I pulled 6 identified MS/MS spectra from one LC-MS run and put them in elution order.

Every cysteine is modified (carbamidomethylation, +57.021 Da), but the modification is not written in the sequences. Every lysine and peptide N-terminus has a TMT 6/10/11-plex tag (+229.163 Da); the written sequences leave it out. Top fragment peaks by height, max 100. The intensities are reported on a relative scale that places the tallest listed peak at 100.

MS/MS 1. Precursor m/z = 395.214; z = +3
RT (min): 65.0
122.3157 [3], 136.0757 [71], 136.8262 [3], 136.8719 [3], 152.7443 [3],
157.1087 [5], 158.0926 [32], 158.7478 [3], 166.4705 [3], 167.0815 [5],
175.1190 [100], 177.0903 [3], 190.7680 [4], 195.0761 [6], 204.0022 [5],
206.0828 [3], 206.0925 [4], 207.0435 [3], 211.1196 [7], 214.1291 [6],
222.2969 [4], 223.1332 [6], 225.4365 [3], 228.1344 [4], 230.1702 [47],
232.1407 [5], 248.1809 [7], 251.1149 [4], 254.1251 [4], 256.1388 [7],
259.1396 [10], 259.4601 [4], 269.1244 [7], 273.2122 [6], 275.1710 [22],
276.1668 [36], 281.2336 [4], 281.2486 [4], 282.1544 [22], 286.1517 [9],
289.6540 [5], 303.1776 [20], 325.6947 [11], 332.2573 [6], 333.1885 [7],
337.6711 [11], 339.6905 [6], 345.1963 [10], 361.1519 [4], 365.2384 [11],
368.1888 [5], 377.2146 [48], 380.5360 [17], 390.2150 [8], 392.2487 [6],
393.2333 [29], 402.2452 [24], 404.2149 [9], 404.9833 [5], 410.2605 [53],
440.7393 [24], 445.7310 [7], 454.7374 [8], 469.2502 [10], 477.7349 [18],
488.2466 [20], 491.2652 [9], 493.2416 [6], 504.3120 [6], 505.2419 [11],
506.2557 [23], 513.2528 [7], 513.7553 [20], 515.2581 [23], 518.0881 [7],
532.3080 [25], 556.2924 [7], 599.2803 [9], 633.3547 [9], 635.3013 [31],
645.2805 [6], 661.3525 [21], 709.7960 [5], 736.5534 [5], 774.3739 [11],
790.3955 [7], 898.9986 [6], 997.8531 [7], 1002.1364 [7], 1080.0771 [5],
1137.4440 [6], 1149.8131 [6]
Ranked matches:
1. YREETTR, probability 0.99
Chemical formula: C47[13C]4H83N14[15N]O17; Order taken from the database: none
Fragment assignments:
y1	175.1190
y2	276.1668
y3	377.2146
y4	506.2557
y5	635.3013
b1	393.2333
b2 2+	275.1710
b3 2+	339.6905
b4 2+	404.2149
b5 2+	454.7374
y1-H2O	157.1087
y1-NH3	158.0926
y2-NH3	259.1396
y4-H2O	488.2466
y6-NH3	774.3739
b2-NH3	532.3080
b3-NH3	661.3525
b4-NH3	790.3955
b5-H2O 2+	445.7310
a1	365.2384
internal RE	286.1517
immonium Y	136.0757
whole tag	230.1702

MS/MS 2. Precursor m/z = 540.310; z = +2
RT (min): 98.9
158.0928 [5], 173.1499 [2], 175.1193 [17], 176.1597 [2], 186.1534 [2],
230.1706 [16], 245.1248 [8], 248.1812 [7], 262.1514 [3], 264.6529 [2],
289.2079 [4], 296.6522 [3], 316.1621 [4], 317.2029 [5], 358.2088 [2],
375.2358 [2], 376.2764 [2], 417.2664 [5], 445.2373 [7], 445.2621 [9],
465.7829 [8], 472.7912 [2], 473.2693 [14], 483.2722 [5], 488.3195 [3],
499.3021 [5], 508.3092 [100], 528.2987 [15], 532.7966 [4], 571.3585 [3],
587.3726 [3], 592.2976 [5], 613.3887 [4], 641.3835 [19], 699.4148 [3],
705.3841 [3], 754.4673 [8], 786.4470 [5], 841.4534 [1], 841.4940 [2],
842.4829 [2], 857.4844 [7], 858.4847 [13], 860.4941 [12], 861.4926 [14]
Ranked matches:
1. SQM[+15.9949]LLSR, probability 0.99
Chemical formula: C42[13C]4H83N12[15N]O14S; Order taken from the database: none
Fragment assignments:
y1	175.1193
y2	262.1514
y3	375.2358
y4	488.3195
b1	317.2029
b2	445.2621
b3	592.2976
b4	705.3841
y1-NH3	158.0928
y2-NH3	245.1248
y3-NH3	358.2088
y5-CH4SO	571.3585
y6-CH4SO	699.4148
b3-CH4SO	528.2987
b4-CH4SO	641.3835
b5-CH4SO	754.4673
b6-CH4SO	841.4940
a1	289.2079
a2	417.2664
precursor-CH4SO 2+	508.3092
whole tag	230.1706

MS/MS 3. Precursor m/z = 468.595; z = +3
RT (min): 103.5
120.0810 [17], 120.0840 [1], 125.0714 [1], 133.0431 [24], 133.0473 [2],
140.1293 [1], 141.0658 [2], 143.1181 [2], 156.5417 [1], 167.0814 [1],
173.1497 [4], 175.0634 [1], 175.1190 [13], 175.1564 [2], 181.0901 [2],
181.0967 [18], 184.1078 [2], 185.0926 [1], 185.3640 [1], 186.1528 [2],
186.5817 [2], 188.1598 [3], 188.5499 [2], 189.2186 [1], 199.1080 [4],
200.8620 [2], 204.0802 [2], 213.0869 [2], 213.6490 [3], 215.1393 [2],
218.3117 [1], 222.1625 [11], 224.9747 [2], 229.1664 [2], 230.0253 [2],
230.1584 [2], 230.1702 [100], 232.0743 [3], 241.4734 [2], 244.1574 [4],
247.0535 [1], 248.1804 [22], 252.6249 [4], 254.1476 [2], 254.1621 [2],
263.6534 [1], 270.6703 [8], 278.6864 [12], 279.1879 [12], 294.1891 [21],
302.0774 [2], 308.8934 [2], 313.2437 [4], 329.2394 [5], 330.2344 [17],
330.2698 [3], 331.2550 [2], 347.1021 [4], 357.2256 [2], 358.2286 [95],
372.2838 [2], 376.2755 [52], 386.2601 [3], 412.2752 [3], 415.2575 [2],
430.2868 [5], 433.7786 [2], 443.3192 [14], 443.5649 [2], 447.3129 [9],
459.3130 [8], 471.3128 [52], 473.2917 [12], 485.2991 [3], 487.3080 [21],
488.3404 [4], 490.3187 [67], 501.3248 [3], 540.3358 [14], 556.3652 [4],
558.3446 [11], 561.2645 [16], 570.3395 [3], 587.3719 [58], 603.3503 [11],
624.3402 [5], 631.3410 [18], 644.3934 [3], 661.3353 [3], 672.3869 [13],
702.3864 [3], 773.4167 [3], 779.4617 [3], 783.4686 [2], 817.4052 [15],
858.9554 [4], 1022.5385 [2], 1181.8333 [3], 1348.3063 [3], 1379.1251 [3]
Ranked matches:
1. QICADPNK, probability 0.99
Chemical formula: C54[13C]8H104N14[15N]2O18S; Order taken from the database: none
Fragment assignments:
y1	376.2755
y2	490.3187
y3	587.3719
y3 2+	294.1891
b1	358.2286
b2	471.3128
b3	631.3410
b4	702.3864
b5	817.4052
y2-NH3	473.2917
y3-NH3	570.3395
a1	330.2344
a2	443.3192
a3	603.3503
internal DP-CO	185.0926
internal CA-CO	204.0802
internal DP	213.0869
internal CA	232.0743
internal CAD	347.1021
immonium C(cam)	133.0431
whole tag	230.1702

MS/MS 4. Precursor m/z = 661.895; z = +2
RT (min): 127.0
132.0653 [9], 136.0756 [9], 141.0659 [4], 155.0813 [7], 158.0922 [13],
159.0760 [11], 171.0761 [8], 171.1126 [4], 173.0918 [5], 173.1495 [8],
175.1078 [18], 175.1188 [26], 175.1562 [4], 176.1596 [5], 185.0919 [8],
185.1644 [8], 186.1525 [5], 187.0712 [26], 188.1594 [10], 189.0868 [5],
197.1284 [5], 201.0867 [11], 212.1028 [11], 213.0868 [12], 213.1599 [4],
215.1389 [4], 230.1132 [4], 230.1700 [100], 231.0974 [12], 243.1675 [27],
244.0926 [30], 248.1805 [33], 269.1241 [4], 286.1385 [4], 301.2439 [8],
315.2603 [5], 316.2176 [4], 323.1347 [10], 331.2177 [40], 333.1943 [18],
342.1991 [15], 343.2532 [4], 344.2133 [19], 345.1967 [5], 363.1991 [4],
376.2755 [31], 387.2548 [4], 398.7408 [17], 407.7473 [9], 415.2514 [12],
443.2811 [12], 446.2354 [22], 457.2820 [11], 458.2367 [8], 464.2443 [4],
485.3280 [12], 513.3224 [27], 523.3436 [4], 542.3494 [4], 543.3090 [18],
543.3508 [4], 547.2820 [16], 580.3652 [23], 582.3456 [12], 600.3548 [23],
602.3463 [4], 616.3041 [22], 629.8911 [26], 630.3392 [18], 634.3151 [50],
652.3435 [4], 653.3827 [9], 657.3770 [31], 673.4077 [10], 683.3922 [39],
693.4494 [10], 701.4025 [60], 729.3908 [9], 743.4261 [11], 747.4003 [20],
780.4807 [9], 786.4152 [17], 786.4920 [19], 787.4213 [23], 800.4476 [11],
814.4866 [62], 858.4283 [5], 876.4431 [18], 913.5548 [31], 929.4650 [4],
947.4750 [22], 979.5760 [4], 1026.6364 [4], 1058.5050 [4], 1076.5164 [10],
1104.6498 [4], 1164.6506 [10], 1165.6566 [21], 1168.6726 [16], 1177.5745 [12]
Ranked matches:
1. NAQSLGFK, probability 0.90
Chemical formula: C54[13C]8H101N13[15N]2O16; Order taken from the database: none
Fragment assignments:
y1	376.2755
y2	523.3436
y3	580.3652
y4	693.4494
y5	780.4807
y7	979.5760
b1	344.2133
b2	415.2514
b3	543.3090
b4	630.3392
b5	743.4261
b6	800.4476
a1	316.2176
a2	387.2548
a4	602.3463
precursor-NH3 2+	653.3827
whole tag	230.1700

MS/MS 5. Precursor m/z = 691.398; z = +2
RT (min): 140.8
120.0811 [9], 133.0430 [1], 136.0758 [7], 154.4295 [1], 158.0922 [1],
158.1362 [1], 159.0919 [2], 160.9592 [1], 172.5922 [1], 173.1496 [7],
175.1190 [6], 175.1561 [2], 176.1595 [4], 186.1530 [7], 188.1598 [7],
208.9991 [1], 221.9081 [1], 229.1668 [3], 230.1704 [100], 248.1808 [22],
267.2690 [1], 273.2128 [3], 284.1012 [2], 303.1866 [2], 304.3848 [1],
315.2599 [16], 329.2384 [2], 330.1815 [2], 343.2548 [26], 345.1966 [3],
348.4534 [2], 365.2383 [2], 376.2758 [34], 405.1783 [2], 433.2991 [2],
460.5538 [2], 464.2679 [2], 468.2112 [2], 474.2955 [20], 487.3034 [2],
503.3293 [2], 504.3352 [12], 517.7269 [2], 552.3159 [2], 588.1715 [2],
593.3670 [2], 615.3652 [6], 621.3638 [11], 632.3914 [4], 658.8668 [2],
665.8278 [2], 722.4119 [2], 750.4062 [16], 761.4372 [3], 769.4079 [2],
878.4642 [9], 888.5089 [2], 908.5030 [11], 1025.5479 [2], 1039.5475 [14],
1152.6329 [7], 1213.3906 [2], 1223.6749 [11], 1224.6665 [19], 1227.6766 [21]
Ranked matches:
1. LMFEQQK, probability 0.99
Chemical formula: C57[13C]8H106N12[15N]2O16S; Order taken from the database: none
Fragment assignments:
y1	376.2758
y2	504.3352
y3	632.3914
y4	761.4372
y5	908.5030
y6	1039.5475
b1	343.2548
b2	474.2955
b3	621.3638
b4	750.4062
b5	878.4642
y2-NH3	487.3034
y3-NH3	615.3652
a1	315.2599
a3	593.3670
a4	722.4119
internal FEQ	405.1783
immonium F	120.0811
whole tag	230.1704

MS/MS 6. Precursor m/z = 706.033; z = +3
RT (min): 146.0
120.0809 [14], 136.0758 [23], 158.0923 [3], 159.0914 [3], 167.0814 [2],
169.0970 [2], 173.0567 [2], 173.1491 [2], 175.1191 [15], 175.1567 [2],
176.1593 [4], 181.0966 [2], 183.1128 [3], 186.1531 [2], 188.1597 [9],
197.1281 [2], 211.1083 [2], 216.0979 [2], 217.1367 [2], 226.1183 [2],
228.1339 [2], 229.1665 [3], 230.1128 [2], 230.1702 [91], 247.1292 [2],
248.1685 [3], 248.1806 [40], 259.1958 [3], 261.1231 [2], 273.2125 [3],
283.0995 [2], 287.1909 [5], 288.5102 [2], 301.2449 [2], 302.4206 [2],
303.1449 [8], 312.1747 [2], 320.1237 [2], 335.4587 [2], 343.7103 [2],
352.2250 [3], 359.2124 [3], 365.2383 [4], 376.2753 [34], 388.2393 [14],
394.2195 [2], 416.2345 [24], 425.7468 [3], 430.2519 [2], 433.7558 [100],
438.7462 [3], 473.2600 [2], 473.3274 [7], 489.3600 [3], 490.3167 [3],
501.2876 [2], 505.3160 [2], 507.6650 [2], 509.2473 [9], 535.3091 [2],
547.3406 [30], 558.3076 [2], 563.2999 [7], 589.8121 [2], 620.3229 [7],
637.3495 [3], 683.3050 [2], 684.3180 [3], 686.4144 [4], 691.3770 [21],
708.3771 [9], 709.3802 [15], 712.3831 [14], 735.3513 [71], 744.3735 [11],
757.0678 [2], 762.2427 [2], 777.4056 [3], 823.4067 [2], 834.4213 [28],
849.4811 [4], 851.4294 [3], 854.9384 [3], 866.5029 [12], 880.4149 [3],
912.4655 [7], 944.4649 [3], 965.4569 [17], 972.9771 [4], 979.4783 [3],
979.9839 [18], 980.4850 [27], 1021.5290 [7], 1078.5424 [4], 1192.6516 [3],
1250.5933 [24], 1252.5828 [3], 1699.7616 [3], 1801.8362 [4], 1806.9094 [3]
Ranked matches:
1. GEFGDVMLGDYRGNK, probability 0.99
Chemical formula: C87[13C]8H148N22[15N]2O28S; Order taken from the database: G9-D10
Fragment assignments:
y1	376.2753
y2	490.3167
y3	547.3406
y4 2+	352.2250
y5	866.5029
y5 2+	433.7558
y10 2+	691.3770
y12 2+	777.4056
b1	287.1909
b2	416.2345
b3	563.2999
b4	620.3229
b5	735.3513
b6	834.4213
b7	965.4569
b8	1078.5424
b10	1250.5933
y4-NH3	686.4144
y4-NH3 2+	343.7103
y5-NH3	849.4811
y7-NH3	1021.5290
a1	259.1958
a2	388.2393
a3	535.3091
internal GD	173.0567
internal FGD	320.1237
immonium F	120.0809
immonium Y	136.0758
whole tag	230.1702

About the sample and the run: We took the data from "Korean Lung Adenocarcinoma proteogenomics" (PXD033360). Species: Homo sapiens. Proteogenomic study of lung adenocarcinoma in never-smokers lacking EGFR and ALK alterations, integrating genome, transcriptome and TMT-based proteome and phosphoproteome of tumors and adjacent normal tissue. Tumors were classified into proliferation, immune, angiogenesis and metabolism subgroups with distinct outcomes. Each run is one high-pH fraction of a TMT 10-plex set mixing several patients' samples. Experimental condition: material: lung tissue; clinical group: never-smoker lung adenocarcinoma without EGFR or ALK alteration; extract: tryptic peptides, high-pH reversed-phase fraction, global proteome; fraction: 17. Proteins were digested with trypsin. Fragmentation by HCD; spectra measured on Q Exactive.